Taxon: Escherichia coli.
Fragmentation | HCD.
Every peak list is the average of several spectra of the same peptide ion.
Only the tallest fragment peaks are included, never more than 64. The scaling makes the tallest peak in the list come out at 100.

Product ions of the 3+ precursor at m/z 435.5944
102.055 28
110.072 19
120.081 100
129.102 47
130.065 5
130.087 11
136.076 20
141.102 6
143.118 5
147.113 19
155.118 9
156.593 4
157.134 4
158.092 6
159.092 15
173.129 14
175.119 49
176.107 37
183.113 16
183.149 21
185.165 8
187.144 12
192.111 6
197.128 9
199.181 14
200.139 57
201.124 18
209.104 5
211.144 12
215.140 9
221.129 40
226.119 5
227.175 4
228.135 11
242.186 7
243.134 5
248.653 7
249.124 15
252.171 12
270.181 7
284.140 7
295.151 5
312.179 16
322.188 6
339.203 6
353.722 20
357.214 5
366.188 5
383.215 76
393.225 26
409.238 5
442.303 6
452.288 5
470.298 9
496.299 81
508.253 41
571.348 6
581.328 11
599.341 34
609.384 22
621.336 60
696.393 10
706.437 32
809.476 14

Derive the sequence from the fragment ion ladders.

Precursor: m/z 435.5944; charge: 3+; neutral mass: 1303.761 Da.

The y-ion series, read from the C-terminus, with a start of 19.018 (water plus a proton):
y1 175.119: +156.101 = R
y2 312.179: +137.060 = H
y3 383.215: +71.036 = A
y4 496.299: +113.084 = L/I
y5 609.384: +113.085 = L/I
y6 706.437: +97.053 = P
The last y ion falls 598.33 short of MH+, which corresponds to residues left unassigned

From the N-terminus, the b series, with one proton (1.007) as its origin:
b2 242.186: +241.179 = maybe K + L/I; order not shown
b3 357.214: +115.028 = perhaps D
b4 470.298: +113.084 = L/I
b5 599.341: +129.043 = E
b6 696.393: +97.052 = P
b7 809.476: +113.083 = L/I

These steps get as far as [241.179][115.028]LEPLLAHR, leaving the gaps open. Leu and Ile weigh the same, so both are written L.

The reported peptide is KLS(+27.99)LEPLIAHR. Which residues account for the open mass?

241.179 = KL (calculated 241.179)
115.028 = S(+27.99) (calculated 115.027)
Peptide mass: 1303.761 Da (calculated).

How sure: 0.98
Marked peaks: Imm-E at 102.06 | Imm-H at 110.07 | y2++ at 156.59 | y1-NH3 at 158.09 | y1 at 175.12 | y3++ at 192.11 | b2 at 242.19 | y4++ at 248.65 | y2-NH3 at 295.15 | y2 at 312.18 | internal-IAH at 322.19 | b3-H2O at 339.20 | y6++ at 353.72 | b3 at 357.21 | y3-NH3 at 366.19 | y3 at 383.22 | y7-H2O++ at 409.24 | a4 at 442.30 | b4-H2O at 452.29 | b4 at 470.30 | y4 at 496.30 | a5 at 571.35 | b5-H2O at 581.33 | b5 at 599.34 | y5 at 609.38 | b6 at 696.39 | y6 at 706.44 | b7 at 809.48